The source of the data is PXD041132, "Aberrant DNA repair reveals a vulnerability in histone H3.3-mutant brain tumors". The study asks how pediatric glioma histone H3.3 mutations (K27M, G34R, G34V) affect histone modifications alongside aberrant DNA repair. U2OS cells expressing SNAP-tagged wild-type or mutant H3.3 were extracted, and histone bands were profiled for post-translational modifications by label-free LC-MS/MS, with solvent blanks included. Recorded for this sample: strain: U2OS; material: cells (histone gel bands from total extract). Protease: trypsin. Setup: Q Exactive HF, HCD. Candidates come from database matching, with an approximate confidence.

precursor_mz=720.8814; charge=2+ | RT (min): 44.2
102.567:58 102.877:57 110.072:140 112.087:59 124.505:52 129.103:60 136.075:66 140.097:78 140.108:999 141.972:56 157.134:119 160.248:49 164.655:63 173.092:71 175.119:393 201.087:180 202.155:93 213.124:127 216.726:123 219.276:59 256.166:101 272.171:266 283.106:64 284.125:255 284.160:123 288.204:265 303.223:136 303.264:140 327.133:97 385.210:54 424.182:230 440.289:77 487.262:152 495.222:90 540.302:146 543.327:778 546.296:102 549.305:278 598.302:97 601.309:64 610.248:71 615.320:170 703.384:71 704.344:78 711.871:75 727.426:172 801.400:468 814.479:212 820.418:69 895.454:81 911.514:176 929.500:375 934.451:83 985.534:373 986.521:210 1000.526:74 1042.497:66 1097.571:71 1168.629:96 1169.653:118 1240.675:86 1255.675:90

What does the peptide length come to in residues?
Its length is 11 residues.

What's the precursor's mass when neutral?
That works out to 1439.748 Da: (m/z − 1.00728) × 2.

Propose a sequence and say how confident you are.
{"AEAK[Propionyl]K[Propionyl]WQNTPR": "fairly high"}

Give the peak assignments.
801.400 y6, 175.119 y1, 985.534 y7, 272.171 y2, 201.087 b2, 615.320 y5, 487.262 y4, 1169.653 y8, 598.302 y5-NH3, 1240.675 y9, 440.289 internal AK[Propionyl]K[Propionyl], 711.871 precursor-H2O++, 173.092 a2, 112.087 R-NH3 immonium, 385.210 internal EAK[Propionyl]

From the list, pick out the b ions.
b2.

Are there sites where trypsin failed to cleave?
No, none.

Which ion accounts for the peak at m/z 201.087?
m/z 201.087 corresponds to b2, i.e. the first 2 residues (AE), charge 1+.

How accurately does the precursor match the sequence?
By calculation the m/z is 720.8833, which means an error of -2.7 ppm.